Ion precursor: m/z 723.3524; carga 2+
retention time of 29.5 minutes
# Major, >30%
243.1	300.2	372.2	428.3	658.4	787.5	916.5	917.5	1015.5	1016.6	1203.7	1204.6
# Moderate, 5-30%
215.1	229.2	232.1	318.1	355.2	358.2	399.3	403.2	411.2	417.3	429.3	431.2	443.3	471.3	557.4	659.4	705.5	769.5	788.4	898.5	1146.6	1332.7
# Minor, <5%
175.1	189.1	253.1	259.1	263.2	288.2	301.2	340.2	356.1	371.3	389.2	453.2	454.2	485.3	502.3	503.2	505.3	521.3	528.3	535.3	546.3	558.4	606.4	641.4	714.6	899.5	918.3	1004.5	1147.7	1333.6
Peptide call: LEGMVEETEPVGR
Match confidence: confident, 99%
Chemical formula: C60H100N16O23S | Calculated mass: 1444.6868 Da | Precursor error: +2.4 ppm | Share of listed intensity explained: 76% | Bond coverage: 11 of 12 | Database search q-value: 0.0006 | Order taken from the database: P10-V11
Ion assignments:
  175.1 y_1
  215.1 a_2 or y_2-NH3
  232.1 y_2
  243.1 b_2
  300.2 b_3
  403.2 a_4
  411.2 y_4-NH3
  428.3 y_4
  429.3 y_4 13C
  431.2 b_4
  502.3 a_5
  557.4 y_5
  558.4 y_5 13C
  658.4 y_6
  659.4 b_6
  714.6 prec-H2O++
  769.5 y_7-H2O
  787.5 y_7
  788.4 b_7
  898.5 y_8-H2O
  916.5 y_8
  917.5 y_8 13C
  1015.5 y_9
  1016.6 y_9 13C
  1146.6 y_10
  1147.7 y_10 13C
  1203.7 y_11
  1204.6 y_11 13C
  1332.7 y_12
  1333.6 y_12 13C

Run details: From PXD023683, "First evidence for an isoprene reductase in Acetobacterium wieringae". Sample conditions: organism: enrichment culture (Acetobacterium wieringae and Comamonas sp.); material: cells; medium: H2/bicarbonate minimal medium; treatment: isoprene; time: 10 days. The protease used was trypsin. The spectra come from Orbitrap Fusion Lumos, and fragmentation was by HCD. MS2 resolution: low (0.5 m/z tolerance).